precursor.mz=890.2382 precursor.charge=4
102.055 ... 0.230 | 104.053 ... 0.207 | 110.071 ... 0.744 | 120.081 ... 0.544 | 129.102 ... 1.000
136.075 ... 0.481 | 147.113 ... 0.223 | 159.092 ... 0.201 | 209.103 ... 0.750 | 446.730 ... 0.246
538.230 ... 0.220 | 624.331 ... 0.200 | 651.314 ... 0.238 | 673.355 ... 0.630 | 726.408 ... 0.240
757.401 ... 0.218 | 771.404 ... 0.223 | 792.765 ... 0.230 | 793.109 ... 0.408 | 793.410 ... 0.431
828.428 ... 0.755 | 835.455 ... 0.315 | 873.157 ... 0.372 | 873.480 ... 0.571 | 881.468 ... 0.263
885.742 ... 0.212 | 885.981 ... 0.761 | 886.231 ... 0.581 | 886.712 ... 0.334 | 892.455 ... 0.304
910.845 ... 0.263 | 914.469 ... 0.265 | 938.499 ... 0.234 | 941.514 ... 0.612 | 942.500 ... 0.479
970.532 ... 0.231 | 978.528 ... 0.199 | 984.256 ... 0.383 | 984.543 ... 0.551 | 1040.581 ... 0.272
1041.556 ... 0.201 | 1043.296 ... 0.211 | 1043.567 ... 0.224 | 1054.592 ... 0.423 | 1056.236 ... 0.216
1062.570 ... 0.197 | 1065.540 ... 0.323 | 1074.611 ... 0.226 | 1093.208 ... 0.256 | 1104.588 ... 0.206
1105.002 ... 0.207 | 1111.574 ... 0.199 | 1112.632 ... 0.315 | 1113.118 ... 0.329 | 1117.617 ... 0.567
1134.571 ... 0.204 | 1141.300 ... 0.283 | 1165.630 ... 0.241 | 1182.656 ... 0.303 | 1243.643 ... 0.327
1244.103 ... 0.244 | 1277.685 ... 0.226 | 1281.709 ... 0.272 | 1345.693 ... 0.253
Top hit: HAEEALAAVLESIKEGVKESGKVQIIGFGTFATK
Posterior probability: 90%
Chemical formula: C160H261N41O50
Theoretical neutral mass: 3556.9141 Da
Precursor error: +2.7 ppm
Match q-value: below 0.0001
Taxon: Akkermansia muciniphila
Order taken from the database: H1-A2, E3-A5, A7-V9, L10-E11, S12-I13, K14-K18, E19-K22, G29-T33
Fragment ions:
m/z 102.055: imm. E
m/z 110.071: imm. H
m/z 120.081: imm. F
m/z 129.102: y1-H2O
m/z 147.113: y1
m/z 209.103: b2
m/z 446.730: b9^2+
m/z 538.230: b5
m/z 624.331: y6
m/z 651.314: b6
m/z 771.404: y7
m/z 792.765: b23^3+
m/z 828.428: y8
m/z 835.455: b24^3+
m/z 873.157: b25^3+
m/z 885.742: precursor-H2O^4+
m/z 885.981: precursor-NH3^4+
m/z 886.231: precursor-NH3^4+ iso1
m/z 892.455: b9
m/z 910.845: b26^3+
m/z 938.499: b18^2+
m/z 941.514: y9
m/z 1054.592: y10
m/z 1112.632: y21^2+
m/z 1134.571: b11
m/z 1165.630: y11-NH3
m/z 1182.656: y11
m/z 1281.709: y12

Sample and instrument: The sample analysed here came from Akkermansia muciniphila ATCC BAA-835. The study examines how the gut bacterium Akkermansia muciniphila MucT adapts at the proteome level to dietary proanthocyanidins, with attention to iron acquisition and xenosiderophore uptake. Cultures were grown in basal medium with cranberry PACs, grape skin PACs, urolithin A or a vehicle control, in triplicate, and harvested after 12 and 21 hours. Sample conditions: strain: MucT (ATCC BAA-835); material: cells; medium: basal medium; treatment: vehicle control; time: 21 h. Digested with trypsin. These are HCD spectra acquired on Orbitrap Exploris 480.